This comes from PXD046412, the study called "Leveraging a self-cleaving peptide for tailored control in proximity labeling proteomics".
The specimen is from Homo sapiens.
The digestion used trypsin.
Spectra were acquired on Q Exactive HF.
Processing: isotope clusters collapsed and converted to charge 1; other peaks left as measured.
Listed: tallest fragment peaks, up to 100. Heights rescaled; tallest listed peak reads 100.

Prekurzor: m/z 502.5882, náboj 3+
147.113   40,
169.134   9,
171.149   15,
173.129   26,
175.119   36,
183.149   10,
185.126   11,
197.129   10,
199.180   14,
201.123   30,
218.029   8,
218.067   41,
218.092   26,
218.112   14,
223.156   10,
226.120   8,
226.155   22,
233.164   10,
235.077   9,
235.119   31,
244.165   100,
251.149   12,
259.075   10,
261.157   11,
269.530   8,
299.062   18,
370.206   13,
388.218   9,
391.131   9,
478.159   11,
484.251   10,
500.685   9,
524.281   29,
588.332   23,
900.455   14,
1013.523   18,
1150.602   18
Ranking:
- ISM[+15.9949]QDVDLSLGSPK	90%
Monoisotopic mass: 1504.7443 Da | Precursor mass error: -1.0 ppm | Explained intensity: 42% | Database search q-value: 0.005 | Protein: Neuroblast differentiation-associated protein AHNAK (AHNAK, Q09666) | Protein positions: 500-513 | Species: Homo sapiens | Order not shown by the fragments: I1-S2, M3-L8, S9-L10, G11-S12
Peak identities:
* 147.113 = y1
* 244.165 = y2
* 388.218 = y4
* 588.332 = y6
* 201.123 = b2
* 226.155 = y2-H2O
* 370.206 = y4-H2O
* 1013.523 = y10-NH3
* 173.129 = a2
* 478.159 = internal SM[+15.9949]QD